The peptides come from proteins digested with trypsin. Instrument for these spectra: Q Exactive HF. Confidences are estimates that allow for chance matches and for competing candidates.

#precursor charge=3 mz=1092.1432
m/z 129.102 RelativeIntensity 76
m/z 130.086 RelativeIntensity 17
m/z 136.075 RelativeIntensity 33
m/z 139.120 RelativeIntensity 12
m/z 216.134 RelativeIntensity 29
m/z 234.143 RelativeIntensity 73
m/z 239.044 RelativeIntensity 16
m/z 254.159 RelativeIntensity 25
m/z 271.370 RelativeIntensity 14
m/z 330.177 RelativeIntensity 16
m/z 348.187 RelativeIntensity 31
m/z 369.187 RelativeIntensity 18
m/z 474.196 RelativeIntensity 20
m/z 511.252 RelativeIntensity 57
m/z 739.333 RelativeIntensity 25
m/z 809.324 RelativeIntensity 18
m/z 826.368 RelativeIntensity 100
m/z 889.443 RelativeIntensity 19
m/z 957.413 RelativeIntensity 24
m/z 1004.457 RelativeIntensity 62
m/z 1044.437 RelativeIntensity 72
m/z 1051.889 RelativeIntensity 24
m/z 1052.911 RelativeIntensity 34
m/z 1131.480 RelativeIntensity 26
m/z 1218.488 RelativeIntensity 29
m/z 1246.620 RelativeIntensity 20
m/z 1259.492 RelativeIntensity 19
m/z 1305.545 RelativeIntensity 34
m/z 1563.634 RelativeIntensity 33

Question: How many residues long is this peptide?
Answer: Number of residues: 30.

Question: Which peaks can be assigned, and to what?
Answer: y2 at 234.143 | y3 at 348.187 | y4 at 511.252 | y6 at 739.333 | y7 at 826.368 | y8 at 957.413 | y9 at 1044.437 | y10 at 1131.480 | y11 at 1218.488 | y12 at 1305.545 | y15 at 1563.634 | b2 at 216.134 | b3 at 330.177 | b8 at 889.443 | b9 at 1004.457 | b11 at 1246.620 | y1-H2O at 129.102 | y1-NH3 at 130.086 | Imm-Y at 136.075

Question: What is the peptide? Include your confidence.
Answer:
- SKNLMDSLDLESTNYGSNSSSSMSNNYNSK, very strong, 99%

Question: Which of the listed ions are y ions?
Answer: y2, y3, y4, y6, y7, y8, y9, y10, y11, y12 and y15.

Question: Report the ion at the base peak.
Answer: m/z 826.368 is due to y7, that is, the last 7 residues (SNNYNSK), charge 1+.